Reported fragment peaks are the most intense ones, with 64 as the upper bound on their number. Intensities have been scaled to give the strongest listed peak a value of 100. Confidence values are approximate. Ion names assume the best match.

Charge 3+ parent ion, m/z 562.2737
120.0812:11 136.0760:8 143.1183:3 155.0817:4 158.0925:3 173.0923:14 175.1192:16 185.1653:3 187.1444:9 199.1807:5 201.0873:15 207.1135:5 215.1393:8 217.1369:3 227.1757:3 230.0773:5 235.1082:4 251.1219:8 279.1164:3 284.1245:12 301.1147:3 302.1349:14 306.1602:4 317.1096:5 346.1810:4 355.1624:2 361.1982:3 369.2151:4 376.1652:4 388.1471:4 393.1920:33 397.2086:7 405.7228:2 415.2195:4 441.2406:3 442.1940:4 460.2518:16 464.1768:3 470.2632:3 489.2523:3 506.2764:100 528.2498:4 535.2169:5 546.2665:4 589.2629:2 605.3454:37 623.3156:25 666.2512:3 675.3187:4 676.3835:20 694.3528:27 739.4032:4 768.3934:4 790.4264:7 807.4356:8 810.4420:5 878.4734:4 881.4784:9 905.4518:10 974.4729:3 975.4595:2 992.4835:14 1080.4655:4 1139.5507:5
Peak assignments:
Imm-F	120.08
y1-NH3	158.09
a2	173.09
y1	175.12
internal-TL-CO	187.14
b2	201.09
internal-FS-CO	207.11
internal-TL	215.14
internal-N[Deamidated]N	230.08
internal-FS	235.11
internal-MF-CO	251.12
internal-MF	279.12
b3-H2O	284.12
internal-N[Deamidated]NA	301.11
b3	302.13
y2	306.16
internal-SN[Deamidated]N	317.11
internal-TLM	346.18
y3-NH3	376.17
internal-SN[Deamidated]NA	388.15
y3	393.19
b4-H2O	397.21
b4	415.22
internal-FSN[Deamidated]N	464.18
y4-NH3	489.25
y4	506.28
b5-H2O	528.25
y5	605.35
b6-H2O	675.32
y6	676.38
y7	790.43
y8	905.45
y9-H2O	974.47
y9-NH3	975.46
y9	992.48
b10	1080.47
y10	1139.55
Best match: AETLMFSN[Deamidated]NAVISMR
Certainty: 0.95
Modifications: deamidation on N8
Formula: C71H117N19O24S2
Monoisotopic mass: 1683.7960 Da
Intensity explained: 71%
Cleavages seen: 13 of 14
Species: Homo sapiens
Order not fixed by the main ion series: A1-E2

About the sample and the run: Sample organism: Homo sapiens. The sample was digested using trypsin. Fragmentation = HCD.